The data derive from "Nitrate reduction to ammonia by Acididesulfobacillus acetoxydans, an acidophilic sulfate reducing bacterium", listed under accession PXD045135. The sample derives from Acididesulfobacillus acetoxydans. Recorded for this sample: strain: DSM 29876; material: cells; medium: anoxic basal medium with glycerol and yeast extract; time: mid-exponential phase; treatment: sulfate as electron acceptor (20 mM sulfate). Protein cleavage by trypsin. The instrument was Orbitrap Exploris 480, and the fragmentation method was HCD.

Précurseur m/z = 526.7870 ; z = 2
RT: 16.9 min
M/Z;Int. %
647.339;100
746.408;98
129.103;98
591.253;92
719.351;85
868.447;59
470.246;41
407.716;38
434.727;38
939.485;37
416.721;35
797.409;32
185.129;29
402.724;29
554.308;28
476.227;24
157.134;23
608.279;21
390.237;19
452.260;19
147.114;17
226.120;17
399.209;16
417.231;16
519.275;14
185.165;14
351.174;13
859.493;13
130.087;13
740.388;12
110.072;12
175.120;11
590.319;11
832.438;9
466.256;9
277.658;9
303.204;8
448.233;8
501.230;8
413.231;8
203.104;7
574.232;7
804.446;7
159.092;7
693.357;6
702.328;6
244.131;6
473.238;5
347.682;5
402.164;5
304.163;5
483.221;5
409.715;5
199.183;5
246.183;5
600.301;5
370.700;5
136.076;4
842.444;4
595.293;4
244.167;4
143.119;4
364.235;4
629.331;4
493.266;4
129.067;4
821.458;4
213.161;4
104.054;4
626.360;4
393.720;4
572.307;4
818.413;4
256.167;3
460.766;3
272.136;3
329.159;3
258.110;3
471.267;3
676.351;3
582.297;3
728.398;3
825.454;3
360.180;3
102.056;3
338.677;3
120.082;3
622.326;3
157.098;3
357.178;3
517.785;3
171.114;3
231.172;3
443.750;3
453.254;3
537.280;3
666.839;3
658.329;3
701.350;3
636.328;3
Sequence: IAAGWHLER [very strong]
Precursor error: +3.0 ppm; Cleavages seen: 8 of 8; Measured neutral mass: 1051.559 Da; Order taken from the database: none
Interpreted peaks:
868.447 y7
470.246 y8 2+
434.727 y7 2+
939.485 y8
797.409 y6
185.129 b2
554.308 y4
157.134 a2
399.209 y6 2+
740.388 y5
110.072 imm(H)
175.120 y1
277.658 y4 2+
159.092 imm(W)
304.163 y2
370.700 y5 2+
256.167 b3
102.056 imm(E)
517.785 parent-H2O 2+
537.280 y4-NH3
636.328 b6
Probably mixed in: RDGFDKIVGAESGVK, 3+, precursor 526.62. Ions: y1 147.114, y2 246.183, b2 272.136, y3 303.204, b3 329.159, y4 390.237, b4 476.227, y6 590.319, b5 591.253, y7 647.339, b6 719.351, y8 746.408, b7 832.438, y9 859.493